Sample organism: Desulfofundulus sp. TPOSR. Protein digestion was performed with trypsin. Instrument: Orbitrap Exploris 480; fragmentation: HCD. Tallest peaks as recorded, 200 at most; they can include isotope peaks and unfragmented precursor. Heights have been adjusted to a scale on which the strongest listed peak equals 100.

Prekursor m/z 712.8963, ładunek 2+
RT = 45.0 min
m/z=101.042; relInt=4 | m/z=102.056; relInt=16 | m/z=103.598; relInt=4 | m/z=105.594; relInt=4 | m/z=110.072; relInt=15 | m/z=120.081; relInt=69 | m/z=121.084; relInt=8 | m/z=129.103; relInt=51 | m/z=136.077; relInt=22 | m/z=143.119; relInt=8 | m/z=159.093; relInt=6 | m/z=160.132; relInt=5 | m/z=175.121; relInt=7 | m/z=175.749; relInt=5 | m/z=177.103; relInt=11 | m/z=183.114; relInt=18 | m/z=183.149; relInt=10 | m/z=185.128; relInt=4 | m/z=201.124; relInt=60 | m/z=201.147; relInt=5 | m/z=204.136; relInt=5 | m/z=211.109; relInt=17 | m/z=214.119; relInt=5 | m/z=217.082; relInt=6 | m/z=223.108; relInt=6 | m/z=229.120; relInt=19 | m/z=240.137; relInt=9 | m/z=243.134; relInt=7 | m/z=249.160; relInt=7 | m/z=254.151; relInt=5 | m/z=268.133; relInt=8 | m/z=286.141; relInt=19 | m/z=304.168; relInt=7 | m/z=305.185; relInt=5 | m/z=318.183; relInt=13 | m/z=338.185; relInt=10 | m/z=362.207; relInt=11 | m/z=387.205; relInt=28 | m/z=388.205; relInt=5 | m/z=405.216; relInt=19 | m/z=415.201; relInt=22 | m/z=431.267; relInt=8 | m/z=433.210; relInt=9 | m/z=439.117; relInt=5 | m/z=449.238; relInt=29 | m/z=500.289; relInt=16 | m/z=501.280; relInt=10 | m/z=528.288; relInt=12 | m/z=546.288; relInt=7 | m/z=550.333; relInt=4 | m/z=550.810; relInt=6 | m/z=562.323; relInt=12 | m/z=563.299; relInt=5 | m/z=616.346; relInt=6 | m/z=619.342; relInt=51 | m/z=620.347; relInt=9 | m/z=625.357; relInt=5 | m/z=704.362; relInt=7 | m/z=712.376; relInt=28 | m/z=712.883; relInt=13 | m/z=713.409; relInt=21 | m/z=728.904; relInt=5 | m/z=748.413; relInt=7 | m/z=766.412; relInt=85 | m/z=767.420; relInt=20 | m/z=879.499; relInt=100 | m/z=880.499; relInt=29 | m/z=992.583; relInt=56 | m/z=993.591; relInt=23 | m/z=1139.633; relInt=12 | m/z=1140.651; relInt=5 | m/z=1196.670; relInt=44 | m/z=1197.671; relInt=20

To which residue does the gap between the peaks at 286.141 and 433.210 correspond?
Peak-to-peak difference 147.069; matches phenylalanine (F), residue mass 147.068.

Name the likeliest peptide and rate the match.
{"EVGFILFGLSGTGK": "99%"}

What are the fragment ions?
m/z 102.056: a1
m/z 120.081: imm(F)
m/z 121.084: imm(F) 13C
m/z 129.103: y1-H2O
m/z 201.124: a2
m/z 204.136: y2
m/z 211.109: b2-H2O
m/z 229.120: b2
m/z 268.133: b3-H2O
m/z 286.141: b3
m/z 304.168: internal VGF
m/z 305.185: y3
m/z 318.183: internal GFI
m/z 362.207: y4
m/z 405.216: a4
m/z 415.201: b4-H2O
m/z 431.267: internal GFIL
m/z 433.210: b4
m/z 449.238: y5
m/z 528.288: b5-H2O
m/z 562.323: y6
m/z 619.342: y7
m/z 620.347: y7 13C
m/z 766.412: y8
m/z 767.420: y8 13C
m/z 879.499: y9
m/z 880.499: y9 13C
m/z 992.583: y10
m/z 993.591: y10 13C
m/z 1196.670: y12
m/z 1197.671: y12 13C

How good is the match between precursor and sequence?
The error is +4.9 ppm, given a calculated m/z of 712.8928.

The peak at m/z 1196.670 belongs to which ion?
Peak at m/z 1196.670, assigned y12: the last 12 residues (GFILFGLSGTGK), charge 1+.

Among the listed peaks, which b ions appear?
b2, b3 and b4.